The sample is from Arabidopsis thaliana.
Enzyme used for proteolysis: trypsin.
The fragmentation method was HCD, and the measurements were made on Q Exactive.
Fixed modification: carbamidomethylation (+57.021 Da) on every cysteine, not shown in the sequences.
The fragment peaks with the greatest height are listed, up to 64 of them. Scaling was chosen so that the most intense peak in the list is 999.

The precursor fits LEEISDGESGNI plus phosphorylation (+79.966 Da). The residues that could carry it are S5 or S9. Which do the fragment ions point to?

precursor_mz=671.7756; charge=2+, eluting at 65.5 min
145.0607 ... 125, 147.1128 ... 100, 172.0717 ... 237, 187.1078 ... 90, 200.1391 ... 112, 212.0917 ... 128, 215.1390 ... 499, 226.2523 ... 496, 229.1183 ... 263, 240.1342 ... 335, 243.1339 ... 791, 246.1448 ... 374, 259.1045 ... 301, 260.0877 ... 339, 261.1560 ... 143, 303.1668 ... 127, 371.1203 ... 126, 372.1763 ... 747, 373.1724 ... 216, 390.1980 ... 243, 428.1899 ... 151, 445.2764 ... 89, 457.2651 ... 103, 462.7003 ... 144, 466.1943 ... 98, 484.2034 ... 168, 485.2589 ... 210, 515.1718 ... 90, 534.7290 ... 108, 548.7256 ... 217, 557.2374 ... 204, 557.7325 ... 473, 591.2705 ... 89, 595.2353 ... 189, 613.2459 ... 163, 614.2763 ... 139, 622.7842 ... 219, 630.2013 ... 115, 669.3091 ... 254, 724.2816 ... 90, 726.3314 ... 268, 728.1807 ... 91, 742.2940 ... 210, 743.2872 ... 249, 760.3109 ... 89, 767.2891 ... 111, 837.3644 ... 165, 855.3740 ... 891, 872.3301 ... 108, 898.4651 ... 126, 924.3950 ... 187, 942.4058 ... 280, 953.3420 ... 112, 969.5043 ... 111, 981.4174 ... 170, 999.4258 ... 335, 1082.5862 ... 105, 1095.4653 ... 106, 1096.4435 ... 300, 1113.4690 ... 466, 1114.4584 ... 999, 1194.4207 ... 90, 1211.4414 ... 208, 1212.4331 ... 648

S5 bears the modification, and the peptide is LEEIS[Phospho]DGESGNI. With the modification on S5 there is a fit to y(4) at 390.1980, b(6) at 767.2891 and b(8) at 953.3420; with it on S9 there is not.

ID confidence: 99%
Labelled peaks: 145.0607 internal SG, 172.0717 internal GN, 215.1390 a(2), 229.1183 y(2)-NH3, 243.1339 b(2), 246.1448 y(2), 259.1045 internal SGN, 303.1668 y(3), 372.1763 b(3), 373.1724 y(4)-NH3, 390.1980 y(4), 457.2651 a(4), 485.2589 b(4), 622.7842 prec-H3PO4++, 669.3091 b(6)-H3PO4, 726.3314 b(7)-H3PO4, 760.3109 y(8)-H3PO4, 767.2891 b(6), 855.3740 b(8)-H3PO4, 942.4058 b(9)-H3PO4, 953.3420 b(8), 999.4258 b(10)-H3PO4, 1113.4690 b(11)-H3PO4, 1194.4207 b(11)-NH3, 1211.4414 b(11), 1212.4331 y(11)-NH3
Likely also present: RIEDAVVDALNK (2+, m/z 671.87): 147.1128 y(1), 261.1560 y(2), 445.2764 y(4), 898.4651 b(8), 969.5043 b(9), 1082.5862 b(10)